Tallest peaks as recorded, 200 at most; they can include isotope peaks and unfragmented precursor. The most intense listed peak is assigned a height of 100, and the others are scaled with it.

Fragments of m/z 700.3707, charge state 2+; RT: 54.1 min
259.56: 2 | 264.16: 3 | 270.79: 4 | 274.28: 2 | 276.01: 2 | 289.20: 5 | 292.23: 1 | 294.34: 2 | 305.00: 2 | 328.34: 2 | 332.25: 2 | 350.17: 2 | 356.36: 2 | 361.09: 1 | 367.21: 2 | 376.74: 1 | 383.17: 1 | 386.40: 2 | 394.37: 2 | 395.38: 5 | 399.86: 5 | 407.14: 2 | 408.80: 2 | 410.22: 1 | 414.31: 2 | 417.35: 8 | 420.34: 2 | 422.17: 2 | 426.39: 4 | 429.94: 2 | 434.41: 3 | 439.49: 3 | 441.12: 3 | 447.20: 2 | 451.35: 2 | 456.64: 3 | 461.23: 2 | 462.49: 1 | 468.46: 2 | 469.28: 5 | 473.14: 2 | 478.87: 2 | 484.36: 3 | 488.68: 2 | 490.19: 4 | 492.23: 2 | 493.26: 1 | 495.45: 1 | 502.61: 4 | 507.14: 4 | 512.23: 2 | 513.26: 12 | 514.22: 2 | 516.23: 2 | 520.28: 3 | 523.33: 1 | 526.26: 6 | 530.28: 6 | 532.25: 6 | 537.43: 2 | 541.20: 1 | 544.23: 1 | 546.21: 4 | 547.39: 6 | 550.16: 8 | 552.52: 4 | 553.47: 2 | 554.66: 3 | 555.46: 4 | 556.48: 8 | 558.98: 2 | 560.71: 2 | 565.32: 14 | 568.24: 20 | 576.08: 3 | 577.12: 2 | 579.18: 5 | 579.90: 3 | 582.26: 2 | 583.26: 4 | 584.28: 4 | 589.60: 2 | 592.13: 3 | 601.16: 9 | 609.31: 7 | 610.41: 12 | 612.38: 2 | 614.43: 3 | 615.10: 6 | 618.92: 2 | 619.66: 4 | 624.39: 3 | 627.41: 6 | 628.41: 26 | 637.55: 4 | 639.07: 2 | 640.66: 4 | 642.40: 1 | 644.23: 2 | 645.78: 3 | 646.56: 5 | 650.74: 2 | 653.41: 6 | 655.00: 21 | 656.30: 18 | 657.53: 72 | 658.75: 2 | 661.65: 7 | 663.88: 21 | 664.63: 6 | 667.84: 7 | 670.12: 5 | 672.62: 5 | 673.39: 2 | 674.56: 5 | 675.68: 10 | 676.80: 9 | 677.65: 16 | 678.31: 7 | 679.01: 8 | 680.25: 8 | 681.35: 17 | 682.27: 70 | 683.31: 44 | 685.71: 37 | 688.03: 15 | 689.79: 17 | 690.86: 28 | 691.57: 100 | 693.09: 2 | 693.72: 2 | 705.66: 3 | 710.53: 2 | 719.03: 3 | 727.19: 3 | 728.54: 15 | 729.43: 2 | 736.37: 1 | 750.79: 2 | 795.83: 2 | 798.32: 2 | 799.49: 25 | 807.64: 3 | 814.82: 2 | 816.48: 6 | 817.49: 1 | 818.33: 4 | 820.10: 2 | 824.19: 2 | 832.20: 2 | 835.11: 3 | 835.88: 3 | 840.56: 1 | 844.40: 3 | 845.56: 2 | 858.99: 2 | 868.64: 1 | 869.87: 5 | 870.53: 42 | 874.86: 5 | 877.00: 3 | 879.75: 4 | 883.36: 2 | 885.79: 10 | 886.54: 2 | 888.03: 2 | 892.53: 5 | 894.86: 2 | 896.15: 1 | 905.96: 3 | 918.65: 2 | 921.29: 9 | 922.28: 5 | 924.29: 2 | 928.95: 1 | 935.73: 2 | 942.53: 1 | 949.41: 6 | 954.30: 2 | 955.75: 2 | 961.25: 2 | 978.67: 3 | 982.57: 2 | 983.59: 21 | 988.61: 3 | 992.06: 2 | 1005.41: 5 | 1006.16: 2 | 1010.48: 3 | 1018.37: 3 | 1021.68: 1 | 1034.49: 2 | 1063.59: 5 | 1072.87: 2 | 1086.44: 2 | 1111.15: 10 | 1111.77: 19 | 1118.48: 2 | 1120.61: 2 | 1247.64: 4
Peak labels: 395.38 y3 +LEK(+6), 565.32 y5 +GI, 728.54 y6 +Y, 799.49 y7 +A, 870.53 y8 +A, 983.59 y9 +L, 1111.77 y10 +Q, 556.48 y10^2, 289.20 b2 +C(cam)Q, 417.35 b3 +Q, 530.28 b4 +L, 601.16 b5 +A, 892.53 b8 +AYG, 1005.41 b9 +I, 1247.64 b11 +LE, 512.23 b4-H2O, 513.26 b4-NH3, 583.26 b5-H2O, 584.28 b5-NH3, 818.33 b7-NH3, 691.57 p-H2O^2, 514.22 b4-NH3 M+1, 729.43 y6 M+1
Peptide candidates:
1) C(cam)QQLAAYGILEK(+6)	99%
Modified residues: carbamidomethylation on C1 and a heavy SILAC label on K12
Precursor error: -0.3 ppm
Intensity explained: 26%
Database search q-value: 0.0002
Precursor neutral mass: 1398.727 Da
Residues whose order the peaks leave open: C1-Q2, L10-E11

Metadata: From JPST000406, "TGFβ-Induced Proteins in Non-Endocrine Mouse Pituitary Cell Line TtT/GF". Biological source: Mus musculus. Digestion: trypsin. Data were collected on LTQ Orbitrap. Low-resolution MS/MS; allow 0.5 m/z on fragment masses.